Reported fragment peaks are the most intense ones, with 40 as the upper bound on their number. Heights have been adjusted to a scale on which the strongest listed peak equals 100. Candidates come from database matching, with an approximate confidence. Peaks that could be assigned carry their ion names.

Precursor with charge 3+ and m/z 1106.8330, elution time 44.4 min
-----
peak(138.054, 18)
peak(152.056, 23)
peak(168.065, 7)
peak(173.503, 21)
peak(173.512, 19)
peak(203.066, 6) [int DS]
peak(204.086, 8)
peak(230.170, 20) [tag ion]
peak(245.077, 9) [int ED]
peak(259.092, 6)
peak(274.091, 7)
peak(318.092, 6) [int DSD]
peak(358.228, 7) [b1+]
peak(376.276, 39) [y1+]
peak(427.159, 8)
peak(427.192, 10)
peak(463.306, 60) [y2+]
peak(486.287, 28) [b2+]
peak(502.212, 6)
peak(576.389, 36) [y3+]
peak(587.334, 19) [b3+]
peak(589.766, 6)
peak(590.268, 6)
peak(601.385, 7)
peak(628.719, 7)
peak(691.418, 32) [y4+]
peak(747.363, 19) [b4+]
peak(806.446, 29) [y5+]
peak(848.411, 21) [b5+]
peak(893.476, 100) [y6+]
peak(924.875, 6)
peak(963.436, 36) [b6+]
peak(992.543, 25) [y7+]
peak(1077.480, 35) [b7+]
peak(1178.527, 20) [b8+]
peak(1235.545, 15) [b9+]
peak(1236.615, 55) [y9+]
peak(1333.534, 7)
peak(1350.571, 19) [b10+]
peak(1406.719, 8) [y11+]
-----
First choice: [TMT6plex]-QQTC[Carbamidomethyl]TDNTGDSDDSASGIEDVSDDLSK[TMT6plex], probability 99%
Formula: C125[13C]8H214N34[15N]2O60S
Monoisotopic mass: 3317.4731 Da
Share of listed intensity explained: 79%
Backbone bonds with an ion: 19 of 26
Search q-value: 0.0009
From protein: Terminal uridylyltransferase 4 (TUT4, Q5TAX3)
Organism: Homo sapiens
Measured neutral mass: 3317.477 Da

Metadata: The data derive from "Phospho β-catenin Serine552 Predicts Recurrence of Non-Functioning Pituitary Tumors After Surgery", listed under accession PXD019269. Species of origin: Homo sapiens. The sample: material: pituitary tumour tissue; clinical group: non-functioning pituitary tumour; extract: TiO2 phosphopeptide enrichment; tmt channels: non-invasive/non-recurrent (126), invasive (127, 129), recurrent (130); fraction: bRPLC fraction 3. The digesting enzyme was trypsin. Instrument: LTQ Orbitrap; fragmentation: HCD.